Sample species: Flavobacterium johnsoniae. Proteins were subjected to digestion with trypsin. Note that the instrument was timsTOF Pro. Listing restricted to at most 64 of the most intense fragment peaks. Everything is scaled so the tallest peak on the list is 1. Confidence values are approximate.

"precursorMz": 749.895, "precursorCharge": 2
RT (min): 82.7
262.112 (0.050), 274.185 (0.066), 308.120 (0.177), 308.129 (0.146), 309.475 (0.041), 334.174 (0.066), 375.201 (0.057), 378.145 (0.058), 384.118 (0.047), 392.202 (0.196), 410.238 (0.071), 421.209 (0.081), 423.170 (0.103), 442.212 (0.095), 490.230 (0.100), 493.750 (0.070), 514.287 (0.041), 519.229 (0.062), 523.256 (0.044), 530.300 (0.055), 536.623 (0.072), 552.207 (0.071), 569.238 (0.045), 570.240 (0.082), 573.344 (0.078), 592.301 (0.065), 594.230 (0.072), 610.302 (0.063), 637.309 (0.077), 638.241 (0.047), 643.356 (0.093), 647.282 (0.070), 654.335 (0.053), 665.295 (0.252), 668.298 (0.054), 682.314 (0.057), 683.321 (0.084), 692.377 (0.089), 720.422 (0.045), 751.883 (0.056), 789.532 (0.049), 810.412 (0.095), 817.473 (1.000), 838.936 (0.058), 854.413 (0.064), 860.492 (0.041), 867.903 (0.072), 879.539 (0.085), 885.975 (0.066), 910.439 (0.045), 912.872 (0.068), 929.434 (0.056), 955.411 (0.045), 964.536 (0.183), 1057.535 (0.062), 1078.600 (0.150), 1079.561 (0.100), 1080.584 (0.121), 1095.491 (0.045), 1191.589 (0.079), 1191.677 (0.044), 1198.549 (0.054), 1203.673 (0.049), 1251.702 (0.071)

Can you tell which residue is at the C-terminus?
Arginine [R].

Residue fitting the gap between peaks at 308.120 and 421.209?
The difference is 113.089, which corresponds to leucine or isoleucine (L/I), residue mass 113.084.

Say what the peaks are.
y2 = 274.185 | y4 = 573.344 | y5 = 720.422 | y6 = 817.473 | y7 = 964.536 | y8 = 1078.600 | y9 = 1191.677 | b3 = 308.120 | b4 = 421.209 | b6 = 682.314 | b6-NH3 = 665.295 | b9-NH3 = 1095.491 | internal-GYL = 334.174 | internal-LNF = 375.201 | internal-PFWIV = 643.356

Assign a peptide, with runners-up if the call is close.
SGYLNFPFWIVR
Probability correct: 99%

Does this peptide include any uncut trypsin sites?
None were missed.

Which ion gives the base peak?
m/z 817.473 corresponds to y6, i.e. the last 6 residues (PFWIVR), charge 1+.

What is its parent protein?
Quinol:cytochrome c oxidoreductase quinone-binding subunit 2 (SAMN05444388_101276, A0A1M6RC66), residues 198 to 209.

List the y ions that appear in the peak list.
y2, y4, y5, y6, y7, y8 and y9.